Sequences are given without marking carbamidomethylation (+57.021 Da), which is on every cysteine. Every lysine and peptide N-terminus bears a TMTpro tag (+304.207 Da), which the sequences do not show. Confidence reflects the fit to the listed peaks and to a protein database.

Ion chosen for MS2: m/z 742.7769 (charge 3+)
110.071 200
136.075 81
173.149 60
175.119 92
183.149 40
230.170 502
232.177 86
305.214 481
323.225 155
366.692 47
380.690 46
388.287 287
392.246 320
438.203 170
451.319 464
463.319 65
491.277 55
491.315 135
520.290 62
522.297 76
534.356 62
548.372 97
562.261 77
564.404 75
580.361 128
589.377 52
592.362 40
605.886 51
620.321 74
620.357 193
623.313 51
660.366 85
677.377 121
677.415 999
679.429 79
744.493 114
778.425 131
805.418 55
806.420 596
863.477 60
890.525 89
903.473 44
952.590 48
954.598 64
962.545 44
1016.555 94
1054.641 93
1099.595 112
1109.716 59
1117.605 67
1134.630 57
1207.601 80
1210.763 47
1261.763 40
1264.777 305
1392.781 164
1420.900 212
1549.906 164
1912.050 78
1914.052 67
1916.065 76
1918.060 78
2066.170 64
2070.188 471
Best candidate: SVEGEPLTKPEK
Confidence: confident, 99%
Modifications: only the fixed ones
Mass error: -0.0 ppm
Share of listed intensity explained: 51%
Species: Mus musculus
Measured neutral mass: 2225.309 Da
Peak annotations: 451.319 is y1 +K | 580.361 is y2 +E | 677.415 is y3 +P | 1109.716 is y4 +K | 1210.763 is y5 +T | 605.886 is y5^2+ | 1420.900 is y7 +PL | 392.246 is b1 +S | 491.315 is b2 +V | 620.357 is b3 +E | 677.377 is b4 +G | 806.420 is b5 +E | 903.473 is b6 +P | 1016.555 is b7 +L | 1117.605 is b8 +T | 1549.906 is b9 +K | 1099.595 is b8-H2O | 463.319 is a2 | 592.362 is a3 | 778.425 is a5 | 534.356 is internal-TK | 744.493 is internal-PLTK | 305.214 is whole tag

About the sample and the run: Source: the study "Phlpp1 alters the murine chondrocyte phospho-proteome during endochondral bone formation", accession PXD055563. Source species: Mus musculus. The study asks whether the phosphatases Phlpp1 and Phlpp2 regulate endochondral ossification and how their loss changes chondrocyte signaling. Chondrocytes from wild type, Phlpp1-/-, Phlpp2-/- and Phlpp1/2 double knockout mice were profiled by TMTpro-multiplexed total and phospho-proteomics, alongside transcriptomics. Sample conditions: material: chondrocytes; extract: total protein (unenriched); fraction: 03. Peptides were generated by digestion with trypsin. Run on Orbitrap Fusion Lumos.